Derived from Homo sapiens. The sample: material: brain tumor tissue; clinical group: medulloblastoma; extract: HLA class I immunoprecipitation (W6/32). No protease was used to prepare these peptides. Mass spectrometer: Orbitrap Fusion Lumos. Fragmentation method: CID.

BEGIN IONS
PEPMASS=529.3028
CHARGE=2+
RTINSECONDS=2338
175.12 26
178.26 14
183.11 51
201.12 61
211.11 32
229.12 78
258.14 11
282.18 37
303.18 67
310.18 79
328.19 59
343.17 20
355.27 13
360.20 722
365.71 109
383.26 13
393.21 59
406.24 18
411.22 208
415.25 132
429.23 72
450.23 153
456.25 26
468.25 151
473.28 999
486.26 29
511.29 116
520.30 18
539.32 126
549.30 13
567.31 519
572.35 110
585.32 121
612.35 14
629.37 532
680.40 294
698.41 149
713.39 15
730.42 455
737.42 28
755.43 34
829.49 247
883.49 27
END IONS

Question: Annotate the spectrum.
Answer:
175.12: y1 +R
303.18: y2 +Q
360.20: y3 +G
473.28: y4 +I
572.35: y5 +V
629.37: y6 +G
730.42: y7 +T
365.71: y7++
829.49: y8 +V
415.25: y8++
229.12: b2 +EV
328.19: b3 +V
429.23: b4 +T
486.26: b5 +G
585.32: b6 +V
698.41: b7 +I
755.43: b8 +G
883.49: b9 +Q
343.17: y3-NH3
456.25: y4-NH3
612.35: y6-NH3
713.39: y7-NH3
406.24: y8-H2O++
211.11: b2-H2O
310.18: b3-H2O
411.22: b4-H2O
468.25: b5-H2O
567.31: b6-H2O
680.40: b7-H2O
737.42: b8-H2O
201.12: a2
520.30: precursor-H2O++
258.14: VTG internal

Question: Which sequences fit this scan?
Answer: EVVTGVIGQR
Conf.: very high, 99%

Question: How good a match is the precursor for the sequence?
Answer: Calculated m/z: 529.3037; error: -1.6 ppm.